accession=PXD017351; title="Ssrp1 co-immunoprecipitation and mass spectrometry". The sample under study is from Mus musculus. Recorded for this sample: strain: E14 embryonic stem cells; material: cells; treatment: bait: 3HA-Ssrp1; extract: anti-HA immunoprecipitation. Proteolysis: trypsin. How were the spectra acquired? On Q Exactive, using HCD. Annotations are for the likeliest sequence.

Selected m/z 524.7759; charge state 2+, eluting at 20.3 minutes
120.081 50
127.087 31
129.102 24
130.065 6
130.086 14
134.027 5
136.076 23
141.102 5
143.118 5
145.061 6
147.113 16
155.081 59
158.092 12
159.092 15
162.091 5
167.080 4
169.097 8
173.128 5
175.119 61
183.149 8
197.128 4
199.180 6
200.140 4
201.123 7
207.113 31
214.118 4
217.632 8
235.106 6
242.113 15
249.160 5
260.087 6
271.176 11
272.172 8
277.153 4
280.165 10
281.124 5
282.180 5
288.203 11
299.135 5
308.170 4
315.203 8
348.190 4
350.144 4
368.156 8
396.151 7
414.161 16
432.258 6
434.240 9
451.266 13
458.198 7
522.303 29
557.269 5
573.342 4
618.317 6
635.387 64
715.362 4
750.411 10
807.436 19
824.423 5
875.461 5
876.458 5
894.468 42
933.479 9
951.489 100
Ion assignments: a(2) = 127.087 | imm Y = 136.076 | int(GS) = 145.061 | b(2) = 155.081 | y(1)-NH3 = 158.092 | y(1) = 175.119 | int(AY-CO) = 207.113 | a(3) = 214.118 | int(AY) = 235.106 | b(3) = 242.113 | int(YL-CO) = 249.160 | int(SGD) = 260.087 | y(2)-NH3 = 271.176 | int(YL) = 277.153 | b(4)-H2O = 281.124 | y(2) = 288.203 | b(4) = 299.135 | int(LAY) = 348.190 | b(5)-H2O = 396.151 | b(5) = 414.161 | y(3)-NH3 = 434.240 | y(3) = 451.266 | y(4) = 522.303 | y(5) = 635.387 | y(6) = 750.411 | y(7) = 807.436 | y(8)-H2O = 876.458 | y(8) = 894.468 | y(9)-H2O = 933.479 | y(9) = 951.489
ID: PGSGDLAYLR
Posterior probability: 0.99
Other contenders: -
Bond coverage: 9 of 9
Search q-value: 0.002
Protein match: Inner nuclear membrane protein Man1 (Lemd3, Q9WU40)
Precursor neutral mass: 1047.537 Da
Residues the ladder does not order: none